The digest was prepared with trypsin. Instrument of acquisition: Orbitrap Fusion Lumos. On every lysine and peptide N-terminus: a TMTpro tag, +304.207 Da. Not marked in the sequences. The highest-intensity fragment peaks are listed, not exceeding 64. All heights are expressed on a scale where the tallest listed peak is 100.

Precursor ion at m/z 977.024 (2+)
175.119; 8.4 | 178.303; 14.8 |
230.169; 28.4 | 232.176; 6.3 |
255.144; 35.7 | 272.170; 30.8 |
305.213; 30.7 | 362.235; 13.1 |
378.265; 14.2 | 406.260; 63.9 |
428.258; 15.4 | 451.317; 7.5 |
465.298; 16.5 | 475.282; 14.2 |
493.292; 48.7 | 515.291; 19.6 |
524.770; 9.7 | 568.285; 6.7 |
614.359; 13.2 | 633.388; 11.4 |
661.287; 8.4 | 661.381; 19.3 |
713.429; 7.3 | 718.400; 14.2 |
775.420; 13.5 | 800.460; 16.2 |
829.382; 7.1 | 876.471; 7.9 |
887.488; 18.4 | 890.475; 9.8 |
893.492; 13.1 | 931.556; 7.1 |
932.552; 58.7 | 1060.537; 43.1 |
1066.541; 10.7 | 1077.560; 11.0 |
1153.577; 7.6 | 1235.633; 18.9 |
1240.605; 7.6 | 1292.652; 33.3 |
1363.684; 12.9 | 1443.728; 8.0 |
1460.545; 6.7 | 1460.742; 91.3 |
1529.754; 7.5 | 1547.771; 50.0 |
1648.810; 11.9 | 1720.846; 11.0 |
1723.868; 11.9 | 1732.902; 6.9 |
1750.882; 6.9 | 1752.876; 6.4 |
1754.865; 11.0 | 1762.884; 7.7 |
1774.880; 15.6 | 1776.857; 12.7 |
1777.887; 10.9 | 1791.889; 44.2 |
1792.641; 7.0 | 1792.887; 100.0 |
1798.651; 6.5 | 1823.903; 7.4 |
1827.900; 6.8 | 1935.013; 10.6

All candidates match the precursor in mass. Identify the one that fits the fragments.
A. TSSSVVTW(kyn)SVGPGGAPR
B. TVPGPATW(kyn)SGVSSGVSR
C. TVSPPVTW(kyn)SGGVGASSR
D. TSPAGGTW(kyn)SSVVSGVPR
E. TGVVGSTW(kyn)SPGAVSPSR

It's D: TSPAGGTW(kyn)SSVVSGVPR. The number of matched b and y ions is 6 for A, 3 for B, 3 for C, 23 for D and 3 for E.

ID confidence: fairly high
Assigned peaks: 175.119 (y1); 272.170 (y2); 428.258 (y4); 515.291 (y5); 614.359 (y6); 713.429 (y7); 800.460 (y8); 887.488 (y9); 1077.560 (y10); 1235.633 (y12); 1292.652 (y13); 1363.684 (y14); 1460.742 (y15); 1547.771 (y16); 406.260 (b1); 493.292 (b2); 661.381 (b4); 718.400 (b5); 775.420 (b6); 876.471 (b7); 1066.541 (b8); 1153.577 (b9); 1240.605 (b10); 255.144 (y2-17); 1060.537 (y10-17); 1443.728 (y15-17); 1529.754 (y16-18); 475.282 (b2-18); 378.265 (a1); 465.298 (a2); 633.388 (a4); 305.213 (intact tag)